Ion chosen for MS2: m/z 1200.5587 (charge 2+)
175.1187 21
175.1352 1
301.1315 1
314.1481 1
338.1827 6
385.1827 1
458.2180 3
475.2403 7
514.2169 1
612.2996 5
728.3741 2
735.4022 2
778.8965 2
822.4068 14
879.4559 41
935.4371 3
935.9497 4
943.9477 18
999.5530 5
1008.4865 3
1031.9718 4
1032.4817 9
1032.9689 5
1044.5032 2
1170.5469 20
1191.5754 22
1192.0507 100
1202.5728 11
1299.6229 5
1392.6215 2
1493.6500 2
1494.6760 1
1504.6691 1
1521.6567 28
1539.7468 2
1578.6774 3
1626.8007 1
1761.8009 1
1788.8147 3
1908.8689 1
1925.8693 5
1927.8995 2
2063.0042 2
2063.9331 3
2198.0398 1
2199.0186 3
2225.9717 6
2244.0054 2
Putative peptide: ANQAENESTRQYEGPLHHYR (secure, 99%)
Calculated monoisotopic mass: 2399.1003 Da
Explained intensity: 75%
Bond coverage: 14 of 19
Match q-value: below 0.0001
From protein: Nuclear receptor corepressor 1 (Ncor1, Q60974)
Residues: 2015-2034
Species: Mus musculus
Observed mass: 2399.103 Da
Order not shown by the fragments: A1-Q3, N6-E7, Q11-Y12, P15-L16
Assigned peaks:
175.1187 → y1+
338.1827 → y2+
475.2403 → y3+
612.2996 → y4+
879.4559 → y7+
1299.6229 → y10+
728.3741 → y11++
778.8965 → y12++
822.4068 → y13++
943.9477 → y15++
314.1481 → b3+
385.1827 → b4+
1392.6215 → b12+
1521.6567 → b13+
1578.6774 → b14+
1788.8147 → b16+
1925.8693 → b17+
1031.9718 → b18++
2225.9717 → b19+
458.2180 → y3-NH3+
1539.7468 → y12-NH3+
935.4371 → y15-NH3++
1908.8689 → b17-NH3+
1192.0507 → precursor-NH3++
301.1315 → int HY
1032.4817 → b18++ isotope

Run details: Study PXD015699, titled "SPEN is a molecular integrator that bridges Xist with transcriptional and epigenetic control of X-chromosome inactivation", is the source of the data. This one is from Mus musculus. Sample details: material: nuclear extract; extract: GFP-trap immunoprecipitate. Proteolytic enzyme: trypsin. The fragmentation method was HCD, and the measurements were made on Q Exactive HF-X.